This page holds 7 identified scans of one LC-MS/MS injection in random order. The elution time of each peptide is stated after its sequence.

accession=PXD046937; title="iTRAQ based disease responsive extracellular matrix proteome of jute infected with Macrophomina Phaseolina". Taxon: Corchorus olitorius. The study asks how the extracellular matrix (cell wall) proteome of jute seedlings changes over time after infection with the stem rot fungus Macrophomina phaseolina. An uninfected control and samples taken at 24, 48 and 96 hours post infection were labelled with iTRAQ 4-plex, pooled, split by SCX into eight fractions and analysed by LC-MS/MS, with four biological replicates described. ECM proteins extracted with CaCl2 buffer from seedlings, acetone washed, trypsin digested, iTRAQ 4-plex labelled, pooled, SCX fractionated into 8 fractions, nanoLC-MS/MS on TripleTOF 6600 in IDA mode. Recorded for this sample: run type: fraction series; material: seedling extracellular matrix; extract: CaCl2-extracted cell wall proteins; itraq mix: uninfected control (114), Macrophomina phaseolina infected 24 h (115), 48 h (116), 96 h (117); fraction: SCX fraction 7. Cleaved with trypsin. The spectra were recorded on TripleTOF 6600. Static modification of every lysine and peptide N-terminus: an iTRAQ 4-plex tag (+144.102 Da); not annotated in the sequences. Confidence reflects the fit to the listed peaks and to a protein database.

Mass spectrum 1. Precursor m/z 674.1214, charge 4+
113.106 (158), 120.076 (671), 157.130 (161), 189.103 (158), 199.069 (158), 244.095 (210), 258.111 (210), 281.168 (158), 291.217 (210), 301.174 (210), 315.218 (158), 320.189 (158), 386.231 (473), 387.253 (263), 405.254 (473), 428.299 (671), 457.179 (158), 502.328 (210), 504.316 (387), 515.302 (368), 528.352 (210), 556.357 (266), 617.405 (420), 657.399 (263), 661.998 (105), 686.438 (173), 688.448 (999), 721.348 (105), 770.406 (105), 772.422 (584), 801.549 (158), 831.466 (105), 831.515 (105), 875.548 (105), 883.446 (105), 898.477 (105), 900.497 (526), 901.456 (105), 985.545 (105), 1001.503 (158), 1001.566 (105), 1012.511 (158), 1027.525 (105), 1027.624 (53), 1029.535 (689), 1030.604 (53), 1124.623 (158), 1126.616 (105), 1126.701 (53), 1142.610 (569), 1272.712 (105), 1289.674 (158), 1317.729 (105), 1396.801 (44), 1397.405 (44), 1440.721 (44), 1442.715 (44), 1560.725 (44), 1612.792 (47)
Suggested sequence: GLLQTDQELFSTAGADTIALVNK, almost certain, 99%
Peaks accounted for: 244.10 [internal DQ], 258.11 [internal QE], 291.22 [y1+], 315.22 [b2+], 405.25 [y2+], 428.30 [b3+], 504.32 [y3+], 556.36 [b4+], 617.41 [y4+], 657.40 [b5+], 688.45 [y5+], 772.42 [b6+], 801.55 [y6+], 883.45 [b7-NH3+], 898.48 [precursor+++], 900.50 [b7+], 1012.51 [b8-NH3+], 1029.54 [b8+], 1124.62 [b9-H2O+], 1142.61 [b9+], 1289.67 [b10+], 1317.73 [y12+]
tR = 44.6 min

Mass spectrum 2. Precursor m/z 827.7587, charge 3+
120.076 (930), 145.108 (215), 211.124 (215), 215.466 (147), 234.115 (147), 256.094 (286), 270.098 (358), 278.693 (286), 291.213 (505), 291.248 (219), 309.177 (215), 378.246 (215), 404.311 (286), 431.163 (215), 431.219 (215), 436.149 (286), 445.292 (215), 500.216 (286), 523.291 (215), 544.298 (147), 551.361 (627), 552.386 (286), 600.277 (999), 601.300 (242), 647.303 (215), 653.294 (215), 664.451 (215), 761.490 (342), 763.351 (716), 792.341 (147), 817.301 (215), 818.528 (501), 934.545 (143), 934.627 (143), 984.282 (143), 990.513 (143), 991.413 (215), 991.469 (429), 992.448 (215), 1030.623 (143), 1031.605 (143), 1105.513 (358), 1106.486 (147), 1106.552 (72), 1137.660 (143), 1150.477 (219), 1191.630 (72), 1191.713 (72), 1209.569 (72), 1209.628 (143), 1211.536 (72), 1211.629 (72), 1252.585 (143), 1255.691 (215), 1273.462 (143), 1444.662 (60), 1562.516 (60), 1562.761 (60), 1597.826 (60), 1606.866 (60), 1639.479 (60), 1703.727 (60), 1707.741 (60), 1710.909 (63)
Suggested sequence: YYEYLDNFQAPDGPIFLK, almost certain, 99%
Peaks accounted for: 145.11 [intact tag], 291.21 [y1+], 404.31 [y2+], 551.36 [y3+], 600.28 [b3+], 664.45 [y4+], 761.49 [y5+], 763.35 [b4+], 818.53 [y6+], 991.47 [b6+], 1030.62 [y8+], 1105.51 [b7+], 1252.59 [b8+], 1703.73 [b13-NH3+]
tR = 41.5 min

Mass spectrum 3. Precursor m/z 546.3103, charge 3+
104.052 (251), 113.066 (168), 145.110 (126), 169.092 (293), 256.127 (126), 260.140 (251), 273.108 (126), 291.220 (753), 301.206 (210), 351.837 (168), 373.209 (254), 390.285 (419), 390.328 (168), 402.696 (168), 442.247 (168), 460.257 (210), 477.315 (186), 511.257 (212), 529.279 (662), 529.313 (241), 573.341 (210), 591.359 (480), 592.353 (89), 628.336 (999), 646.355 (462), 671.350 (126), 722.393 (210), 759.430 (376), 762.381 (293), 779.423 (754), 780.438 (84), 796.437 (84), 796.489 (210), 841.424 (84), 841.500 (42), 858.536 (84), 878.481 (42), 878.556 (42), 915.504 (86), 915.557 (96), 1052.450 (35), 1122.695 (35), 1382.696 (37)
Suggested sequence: DISSVLVGMNSVK, almost certain, 99%
Peaks accounted for: 104.05 [M immonium], 145.11 [intact tag], 260.14 [b1+], 291.22 [y1+], 373.21 [b2+], 390.29 [y2+], 442.25 [b3-H2O+], 460.26 [b3+], 477.32 [y3+], 529.28 [b4-H2O+], 573.34 [y4-H2O+], 591.36 [y4+], 592.35 [y4+ 13C], 628.34 [b5-H2O+], 646.36 [b5+], 722.39 [y5+], 759.43 [b6+], 762.38 [y6-NH3+], 779.42 [y6+], 780.44 [y6+ 13C], 858.54 [b7+], 878.48 [y7+], 915.50 [b8+]
tR = 27.7 min

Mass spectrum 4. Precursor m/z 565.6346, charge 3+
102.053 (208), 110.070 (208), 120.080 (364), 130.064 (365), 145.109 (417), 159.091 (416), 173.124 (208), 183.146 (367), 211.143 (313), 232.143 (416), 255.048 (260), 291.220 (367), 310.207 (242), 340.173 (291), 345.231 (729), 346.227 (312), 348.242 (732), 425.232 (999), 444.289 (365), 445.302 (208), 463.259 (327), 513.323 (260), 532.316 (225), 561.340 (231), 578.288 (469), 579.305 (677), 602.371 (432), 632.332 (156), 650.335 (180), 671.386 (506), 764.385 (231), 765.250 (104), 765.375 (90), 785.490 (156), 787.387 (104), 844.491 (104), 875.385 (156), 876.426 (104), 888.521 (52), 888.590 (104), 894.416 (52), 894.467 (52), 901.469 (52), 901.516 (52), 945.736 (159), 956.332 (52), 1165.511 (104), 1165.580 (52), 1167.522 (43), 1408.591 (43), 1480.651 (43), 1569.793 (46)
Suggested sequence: SLVSASLEWDDGK, almost certain, 99%
Peaks accounted for: 145.11 [intact tag], 159.09 [W immonium], 232.14 [b1+], 291.22 [y1+], 345.23 [b2+], 348.24 [y2+], 444.29 [b3+], 463.26 [y3+], 513.32 [b4-H2O+], 578.29 [y4+], 602.37 [b5+], 671.39 [b6-H2O+], 764.39 [y5+], 765.38 [y5+ 13C], 875.39 [y6-H2O+], 876.43 [y6-NH3+]
tR = 23.7 min

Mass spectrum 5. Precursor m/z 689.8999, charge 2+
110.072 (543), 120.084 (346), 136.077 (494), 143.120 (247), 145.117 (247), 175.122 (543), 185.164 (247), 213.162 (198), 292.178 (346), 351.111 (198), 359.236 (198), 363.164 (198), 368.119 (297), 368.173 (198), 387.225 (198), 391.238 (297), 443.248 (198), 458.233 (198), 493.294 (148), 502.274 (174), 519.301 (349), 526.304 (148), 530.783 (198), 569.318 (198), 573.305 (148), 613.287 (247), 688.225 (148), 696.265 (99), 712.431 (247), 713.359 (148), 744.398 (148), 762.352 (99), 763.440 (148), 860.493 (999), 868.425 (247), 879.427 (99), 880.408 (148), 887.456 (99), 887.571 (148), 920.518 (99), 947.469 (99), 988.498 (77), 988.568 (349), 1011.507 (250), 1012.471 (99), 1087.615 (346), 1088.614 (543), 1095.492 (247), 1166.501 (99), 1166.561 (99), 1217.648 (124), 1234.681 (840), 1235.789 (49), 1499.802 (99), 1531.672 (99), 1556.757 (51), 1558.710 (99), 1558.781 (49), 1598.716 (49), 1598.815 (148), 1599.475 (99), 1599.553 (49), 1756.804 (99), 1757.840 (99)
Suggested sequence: FVQPLYQAIR, almost certain, 99%
Peaks accounted for: 120.08 [F immonium], 136.08 [Y immonium], 175.12 [y1+], 292.18 [b1+], 359.24 [y3+], 363.16 [internal YQA], 391.24 [b2+], 502.27 [b3-NH3+], 519.30 [b3+], 573.31 [internal PLYQA], 712.43 [b5-NH3+], 763.44 [y6+], 860.49 [y7+], 988.57 [y8+], 1087.62 [y9+]
tR = 24.6 min

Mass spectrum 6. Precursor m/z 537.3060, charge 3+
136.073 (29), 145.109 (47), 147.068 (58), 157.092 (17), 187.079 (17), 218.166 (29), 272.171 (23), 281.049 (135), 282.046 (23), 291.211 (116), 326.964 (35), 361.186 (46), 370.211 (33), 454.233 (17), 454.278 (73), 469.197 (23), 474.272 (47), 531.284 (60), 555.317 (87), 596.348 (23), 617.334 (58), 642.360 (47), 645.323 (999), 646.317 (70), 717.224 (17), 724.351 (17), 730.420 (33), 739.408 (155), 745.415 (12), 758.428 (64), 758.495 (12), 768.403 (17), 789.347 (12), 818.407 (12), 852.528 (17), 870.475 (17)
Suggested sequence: TDLGNLLPSTYK, almost certain, 99%
Peaks accounted for: 136.07 [Y immonium], 145.11 [intact tag], 218.17 [a1+], 291.21 [y1+], 361.19 [b2+], 370.21 [y5++], 454.28 [y2+], 474.27 [b3+], 531.28 [b4+], 555.32 [y3+], 617.33 [a5+], 642.36 [y4+], 645.32 [b5+], 646.32 [b5+ 13C], 730.42 [a6+], 739.41 [y5+], 758.43 [b6+], 852.53 [y6+]
tR = 24.0 min

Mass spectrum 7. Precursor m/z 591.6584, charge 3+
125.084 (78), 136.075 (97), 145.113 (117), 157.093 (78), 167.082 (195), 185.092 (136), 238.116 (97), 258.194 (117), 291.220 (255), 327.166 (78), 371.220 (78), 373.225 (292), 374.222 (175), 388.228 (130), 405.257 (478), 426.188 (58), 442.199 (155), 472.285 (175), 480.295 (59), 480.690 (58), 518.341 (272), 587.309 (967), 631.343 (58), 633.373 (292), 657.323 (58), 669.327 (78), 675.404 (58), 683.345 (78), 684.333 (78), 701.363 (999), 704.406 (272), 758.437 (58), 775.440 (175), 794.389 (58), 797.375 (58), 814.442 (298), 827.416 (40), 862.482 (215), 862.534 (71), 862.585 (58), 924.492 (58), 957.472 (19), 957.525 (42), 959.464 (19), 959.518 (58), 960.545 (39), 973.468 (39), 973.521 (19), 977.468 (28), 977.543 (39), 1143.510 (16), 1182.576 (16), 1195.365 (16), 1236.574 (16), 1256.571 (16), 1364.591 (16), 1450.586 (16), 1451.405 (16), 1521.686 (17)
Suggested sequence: LDVDNIPSAADINK, almost certain, 99%
Peaks accounted for: 145.11 [intact tag], 167.08 [internal PS-H2O], 185.09 [internal PS], 258.19 [b1+], 291.22 [y1+], 327.17 [internal PSAA], 373.23 [b2+], 388.23 [y6++], 405.26 [y2+], 442.20 [internal PSAAD], 472.29 [b3+], 518.34 [y3+], 587.31 [b4+], 633.37 [y4+], 683.35 [b5-H2O+], 684.33 [b5-NH3+], 701.36 [b5+], 704.41 [y5+], 758.44 [y6-NH3+], 775.44 [y6+], 814.44 [b6+], 862.48 [y7+], 959.52 [y8+]
tR = 21.4 min